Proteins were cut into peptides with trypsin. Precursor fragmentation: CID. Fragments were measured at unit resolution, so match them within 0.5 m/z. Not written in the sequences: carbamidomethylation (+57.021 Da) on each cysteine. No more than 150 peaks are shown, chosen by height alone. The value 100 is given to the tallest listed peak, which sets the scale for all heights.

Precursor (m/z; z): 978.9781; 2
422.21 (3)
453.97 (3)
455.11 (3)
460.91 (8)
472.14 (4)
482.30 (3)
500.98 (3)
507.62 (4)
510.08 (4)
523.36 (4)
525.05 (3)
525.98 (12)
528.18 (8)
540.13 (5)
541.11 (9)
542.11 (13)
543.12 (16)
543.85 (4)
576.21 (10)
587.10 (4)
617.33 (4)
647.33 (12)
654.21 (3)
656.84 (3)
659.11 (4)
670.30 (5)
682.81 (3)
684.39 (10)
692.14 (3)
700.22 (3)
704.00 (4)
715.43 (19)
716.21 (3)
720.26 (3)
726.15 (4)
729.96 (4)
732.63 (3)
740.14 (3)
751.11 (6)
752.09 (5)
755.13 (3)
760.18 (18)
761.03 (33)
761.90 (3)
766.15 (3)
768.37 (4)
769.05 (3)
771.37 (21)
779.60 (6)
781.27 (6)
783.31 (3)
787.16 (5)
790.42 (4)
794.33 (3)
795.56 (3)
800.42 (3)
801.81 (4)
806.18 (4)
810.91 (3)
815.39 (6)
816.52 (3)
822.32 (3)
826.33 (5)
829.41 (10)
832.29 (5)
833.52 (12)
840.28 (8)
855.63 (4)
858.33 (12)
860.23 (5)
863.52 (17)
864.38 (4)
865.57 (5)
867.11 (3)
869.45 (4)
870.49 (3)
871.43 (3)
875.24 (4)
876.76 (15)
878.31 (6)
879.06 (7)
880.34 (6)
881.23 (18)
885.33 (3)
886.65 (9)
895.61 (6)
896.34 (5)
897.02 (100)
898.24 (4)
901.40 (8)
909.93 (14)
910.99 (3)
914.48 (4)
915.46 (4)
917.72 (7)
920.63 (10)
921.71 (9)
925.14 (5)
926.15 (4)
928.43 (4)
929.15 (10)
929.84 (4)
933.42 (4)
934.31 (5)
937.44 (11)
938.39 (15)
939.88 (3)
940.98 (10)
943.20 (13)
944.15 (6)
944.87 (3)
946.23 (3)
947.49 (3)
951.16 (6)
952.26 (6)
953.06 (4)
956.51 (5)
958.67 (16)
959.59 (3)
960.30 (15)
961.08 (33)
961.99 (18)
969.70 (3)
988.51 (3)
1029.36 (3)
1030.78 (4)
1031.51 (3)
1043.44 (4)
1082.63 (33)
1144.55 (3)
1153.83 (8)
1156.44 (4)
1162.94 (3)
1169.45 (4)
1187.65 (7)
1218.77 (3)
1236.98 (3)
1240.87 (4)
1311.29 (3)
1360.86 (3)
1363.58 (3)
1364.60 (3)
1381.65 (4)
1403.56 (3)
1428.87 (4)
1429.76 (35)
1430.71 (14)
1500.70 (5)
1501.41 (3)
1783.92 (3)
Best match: ELDVAPSSEDGPIASTVNR
Est. probability: 0.90
Formula: C81H133N23O33; Theoretical neutral mass: 1955.9436 Da; Precursor mass error: -1.0 ppm; Bond coverage: 8 of 18; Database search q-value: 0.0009; Observed mass: 1955.942 Da
Annotation: 528.18 -> b5, 576.21 -> y5, 647.33 -> y6, 684.39 -> a7, 715.43 -> y14 2+, 760.18 -> y7, 771.37 -> a8, 781.27 -> b8-H2O, 858.33 -> y17 2+, 928.43 -> b9, 1043.44 -> b10, 1082.63 -> b11-H2O, 1363.58 -> b14-H2O, 1364.60 -> b14-H2O M+1, 1381.65 -> b14, 1429.76 -> y14, 1430.71 -> y14 M+1, 1500.70 -> y15